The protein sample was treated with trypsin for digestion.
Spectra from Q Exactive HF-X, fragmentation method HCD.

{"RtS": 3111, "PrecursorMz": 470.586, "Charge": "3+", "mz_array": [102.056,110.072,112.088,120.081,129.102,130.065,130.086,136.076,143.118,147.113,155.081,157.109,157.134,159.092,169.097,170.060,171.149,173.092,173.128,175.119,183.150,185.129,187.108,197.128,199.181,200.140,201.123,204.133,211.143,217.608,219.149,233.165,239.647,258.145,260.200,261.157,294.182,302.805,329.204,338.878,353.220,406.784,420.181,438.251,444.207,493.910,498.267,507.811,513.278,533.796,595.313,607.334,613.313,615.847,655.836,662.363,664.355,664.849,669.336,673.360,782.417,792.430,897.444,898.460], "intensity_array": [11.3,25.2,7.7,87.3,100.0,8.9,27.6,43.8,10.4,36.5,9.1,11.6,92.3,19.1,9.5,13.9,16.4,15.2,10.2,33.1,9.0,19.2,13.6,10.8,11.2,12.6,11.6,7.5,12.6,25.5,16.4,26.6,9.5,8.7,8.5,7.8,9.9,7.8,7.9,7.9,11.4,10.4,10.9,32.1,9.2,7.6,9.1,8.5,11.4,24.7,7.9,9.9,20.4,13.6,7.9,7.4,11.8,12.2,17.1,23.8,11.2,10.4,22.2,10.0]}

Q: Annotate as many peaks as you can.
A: y1 +K at 147.113, y2 +F at 294.182, y4 +GF at 498.267, y6 +GN at 669.336, y7 +L at 782.417, y8 +D at 897.444, y9(2+) +K at 513.278, y11(2+) +AE at 613.313, b2 +AI at 185.129, y1-H2O at 129.102, y1-NH3 at 130.086, a2 at 157.134, AEKD internal at 444.207, imm(E) at 102.056, imm(F) at 120.081

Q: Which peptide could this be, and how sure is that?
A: AIAEKDLGNGFFK - 99%

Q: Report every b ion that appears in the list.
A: b2.

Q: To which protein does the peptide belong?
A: RNA polymerase II-associated protein 3 (Rpap3, Q9D706), residues 284 to 296.